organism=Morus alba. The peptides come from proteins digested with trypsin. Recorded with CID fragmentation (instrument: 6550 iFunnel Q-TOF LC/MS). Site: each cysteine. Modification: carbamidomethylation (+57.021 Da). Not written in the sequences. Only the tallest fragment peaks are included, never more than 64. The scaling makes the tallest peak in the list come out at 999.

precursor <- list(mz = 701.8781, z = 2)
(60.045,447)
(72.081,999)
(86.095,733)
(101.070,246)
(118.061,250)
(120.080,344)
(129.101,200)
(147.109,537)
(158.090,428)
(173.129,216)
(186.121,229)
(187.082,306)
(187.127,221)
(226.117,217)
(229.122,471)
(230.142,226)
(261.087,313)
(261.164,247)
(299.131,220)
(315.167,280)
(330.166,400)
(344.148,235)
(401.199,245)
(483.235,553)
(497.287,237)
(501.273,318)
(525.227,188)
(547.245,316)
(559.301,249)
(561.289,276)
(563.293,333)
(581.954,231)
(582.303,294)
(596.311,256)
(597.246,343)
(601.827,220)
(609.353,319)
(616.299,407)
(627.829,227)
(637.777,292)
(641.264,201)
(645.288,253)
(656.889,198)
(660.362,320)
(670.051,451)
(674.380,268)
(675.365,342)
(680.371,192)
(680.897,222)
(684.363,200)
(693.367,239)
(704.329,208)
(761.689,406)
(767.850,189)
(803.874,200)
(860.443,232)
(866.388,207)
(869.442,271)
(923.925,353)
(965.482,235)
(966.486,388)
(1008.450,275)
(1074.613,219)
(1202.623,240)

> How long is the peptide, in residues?
Peptide length = 13 residues.

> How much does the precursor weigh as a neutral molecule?
1401.742 Da, which is the difference m/z − 1.00728 multiplied by 2.

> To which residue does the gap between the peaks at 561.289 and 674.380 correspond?
The two peaks differ by 113.091; this matches leucine or isoleucine (L/I), residue mass 113.084.

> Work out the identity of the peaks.
561.289: y(5), 674.380: y(6), 1202.623: y(11), 601.827: y(11)++, 330.166: b(3), 401.199: b(4), 616.299: b(6), 158.090: y(1)-NH3, 60.045: a(1), 173.129: a(2), 693.367: precursor-NH3++, 86.095: Imm-L/I, 101.070: Imm-Q

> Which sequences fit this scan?
SLEASQLLALDSR
Match probability: 0.95

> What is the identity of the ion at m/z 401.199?
Peak m/z 401.199 -> b(4): the first 4 residues (SLEA), charge 1+.

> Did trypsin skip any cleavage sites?
No missed cleavages.